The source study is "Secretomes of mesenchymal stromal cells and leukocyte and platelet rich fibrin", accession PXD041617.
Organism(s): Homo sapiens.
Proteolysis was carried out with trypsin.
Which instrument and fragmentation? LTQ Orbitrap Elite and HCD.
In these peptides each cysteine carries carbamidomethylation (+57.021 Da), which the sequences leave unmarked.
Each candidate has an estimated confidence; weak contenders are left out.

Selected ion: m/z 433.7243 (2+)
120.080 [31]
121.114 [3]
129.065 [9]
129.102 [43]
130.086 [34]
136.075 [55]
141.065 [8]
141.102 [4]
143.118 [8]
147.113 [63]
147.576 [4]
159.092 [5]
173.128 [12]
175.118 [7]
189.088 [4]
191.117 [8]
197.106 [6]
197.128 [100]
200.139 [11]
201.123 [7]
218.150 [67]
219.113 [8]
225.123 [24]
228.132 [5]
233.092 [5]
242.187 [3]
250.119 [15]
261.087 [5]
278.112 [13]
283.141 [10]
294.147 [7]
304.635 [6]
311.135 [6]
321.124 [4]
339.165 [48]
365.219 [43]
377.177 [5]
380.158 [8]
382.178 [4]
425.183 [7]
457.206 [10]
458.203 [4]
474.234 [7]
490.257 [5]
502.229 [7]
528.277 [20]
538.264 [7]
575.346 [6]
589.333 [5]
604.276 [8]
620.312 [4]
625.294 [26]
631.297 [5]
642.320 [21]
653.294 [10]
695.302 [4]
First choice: (pyro)-ELNYFAK
Reliability: 75%
Other candidates: none of these (25%)
Observed mass: 865.434 Da
What each peak is: imm F = 120.080, y1-H2O = 129.102, y1-NH3 = 130.086, imm Y = 136.075, y1 = 147.113, internal FA-CO = 191.117, a2 = 197.128, y2-H2O = 200.139, y2-NH3 = 201.123, y2 = 218.150, internal FA = 219.113, b2 = 225.123, internal LN = 228.132, internal NY-CO = 250.119, internal NY = 278.112, b3 = 339.165, y3 = 365.219, internal YFA = 382.178, internal NYF = 425.183, a4 = 474.234, b4 = 502.229, y4 = 528.277, internal LNYF = 538.264, y5-NH3 = 625.294, y5 = 642.320